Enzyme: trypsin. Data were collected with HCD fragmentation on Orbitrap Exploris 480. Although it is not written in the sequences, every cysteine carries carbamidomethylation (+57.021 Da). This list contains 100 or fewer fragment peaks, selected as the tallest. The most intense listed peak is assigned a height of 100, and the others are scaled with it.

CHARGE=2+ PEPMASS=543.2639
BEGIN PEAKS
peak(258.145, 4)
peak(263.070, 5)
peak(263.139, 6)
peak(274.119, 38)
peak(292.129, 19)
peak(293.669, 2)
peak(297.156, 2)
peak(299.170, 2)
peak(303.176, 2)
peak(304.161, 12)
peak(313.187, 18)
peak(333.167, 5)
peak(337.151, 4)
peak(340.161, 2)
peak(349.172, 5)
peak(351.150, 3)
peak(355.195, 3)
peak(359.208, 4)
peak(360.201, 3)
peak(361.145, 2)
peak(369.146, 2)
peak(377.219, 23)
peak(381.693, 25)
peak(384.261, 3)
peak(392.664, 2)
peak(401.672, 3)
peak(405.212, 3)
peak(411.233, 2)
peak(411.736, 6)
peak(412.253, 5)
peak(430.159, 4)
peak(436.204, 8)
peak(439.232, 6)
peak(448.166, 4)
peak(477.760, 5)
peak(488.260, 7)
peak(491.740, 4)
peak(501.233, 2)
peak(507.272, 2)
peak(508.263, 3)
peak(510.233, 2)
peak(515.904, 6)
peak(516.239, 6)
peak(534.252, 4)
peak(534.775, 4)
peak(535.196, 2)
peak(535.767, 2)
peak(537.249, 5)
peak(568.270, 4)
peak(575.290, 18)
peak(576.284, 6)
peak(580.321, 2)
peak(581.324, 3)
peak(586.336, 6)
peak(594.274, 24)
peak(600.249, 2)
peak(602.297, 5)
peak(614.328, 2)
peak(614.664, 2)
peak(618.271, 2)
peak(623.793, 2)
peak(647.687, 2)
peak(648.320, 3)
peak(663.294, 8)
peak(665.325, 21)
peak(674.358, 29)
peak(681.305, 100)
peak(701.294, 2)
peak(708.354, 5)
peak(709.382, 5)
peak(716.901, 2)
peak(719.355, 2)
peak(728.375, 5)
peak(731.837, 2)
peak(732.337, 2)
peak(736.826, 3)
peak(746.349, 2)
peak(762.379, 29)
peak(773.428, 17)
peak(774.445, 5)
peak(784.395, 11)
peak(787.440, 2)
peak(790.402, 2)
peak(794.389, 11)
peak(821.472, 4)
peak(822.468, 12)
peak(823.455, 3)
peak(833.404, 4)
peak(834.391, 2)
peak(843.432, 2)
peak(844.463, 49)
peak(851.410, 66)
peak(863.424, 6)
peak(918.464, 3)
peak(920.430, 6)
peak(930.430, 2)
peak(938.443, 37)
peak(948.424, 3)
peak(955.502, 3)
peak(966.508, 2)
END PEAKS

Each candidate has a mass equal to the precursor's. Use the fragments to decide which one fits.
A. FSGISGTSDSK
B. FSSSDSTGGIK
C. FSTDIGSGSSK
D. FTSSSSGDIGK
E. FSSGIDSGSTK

The answer is A, FSGISGTSDSK.

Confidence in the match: 0.90
Marked peaks: 258.145 internal-SGI; 274.119 b3-H2O; 292.129 b3; 349.172 y3; 377.219 a4; 405.212 b4; 436.204 y4; 534.252 prec-H2O++; 537.249 y5; 594.274 y6; 663.294 y7-H2O; 681.305 y7; 794.389 y8; 833.404 y9-H2O; 834.391 y9-NH3; 851.410 y9; 920.430 y10-H2O; 938.443 y10